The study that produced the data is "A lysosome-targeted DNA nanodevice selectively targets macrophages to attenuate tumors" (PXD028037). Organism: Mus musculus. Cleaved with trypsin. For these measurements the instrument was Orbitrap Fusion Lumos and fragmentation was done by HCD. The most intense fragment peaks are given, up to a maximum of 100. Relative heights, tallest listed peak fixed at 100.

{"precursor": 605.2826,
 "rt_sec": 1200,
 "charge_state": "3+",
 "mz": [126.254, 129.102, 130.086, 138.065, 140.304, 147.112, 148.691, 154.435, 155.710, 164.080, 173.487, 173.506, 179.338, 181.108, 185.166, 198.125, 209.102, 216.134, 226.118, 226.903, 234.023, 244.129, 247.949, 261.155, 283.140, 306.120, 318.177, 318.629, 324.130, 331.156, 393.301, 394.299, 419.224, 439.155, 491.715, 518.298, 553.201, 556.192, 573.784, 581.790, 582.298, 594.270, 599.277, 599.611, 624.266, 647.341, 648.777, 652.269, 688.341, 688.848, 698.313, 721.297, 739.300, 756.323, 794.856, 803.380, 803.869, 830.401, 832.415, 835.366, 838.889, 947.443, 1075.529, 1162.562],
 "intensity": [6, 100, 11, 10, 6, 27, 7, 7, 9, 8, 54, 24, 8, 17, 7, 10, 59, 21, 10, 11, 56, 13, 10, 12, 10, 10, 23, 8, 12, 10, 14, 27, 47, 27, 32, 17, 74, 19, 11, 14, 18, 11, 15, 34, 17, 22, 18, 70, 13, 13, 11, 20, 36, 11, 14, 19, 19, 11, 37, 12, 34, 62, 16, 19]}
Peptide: HADDNVSKDGQEVTGNK
Confidence in the match: high
Modifications: none
Formula: C72H116N24O31
Error: +1.2 ppm
Share of listed intensity explained: 69%
Cleavages seen: 15 of 16
Source protein: Rho GTPase-activating protein 6 (Arhgap6, O54834)
Neutral mass: 1812.826 Da
Residues whose order the peaks leave open: G10-Q11
Assigned peaks:
y1-H2O 129.102
y1-NH3 130.086
y1 147.112
a2 181.108
int. SK-H2O 198.125
b2 209.102
int. SK 216.134
y2-NH3 244.129
y2 261.155
b3-H2O 306.120
y3 318.177
b3 324.130
y4 419.224
b4 439.155
b9^2 491.715
y5 518.298
b5 553.201
y11^2 581.790
parent-H2O^3 599.277
parent-NH3^3 599.611
y6 647.341
b12^2 648.777
b6 652.269
y13^2 688.341
y13^2 iso1 688.848
b13^2 698.313
b7-H2O 721.297
b7 739.300
y15-NH3^2 794.856
y15^2 803.380
y8 832.415
y16^2 838.889
y9 947.443
y10 1075.529
y11 1162.562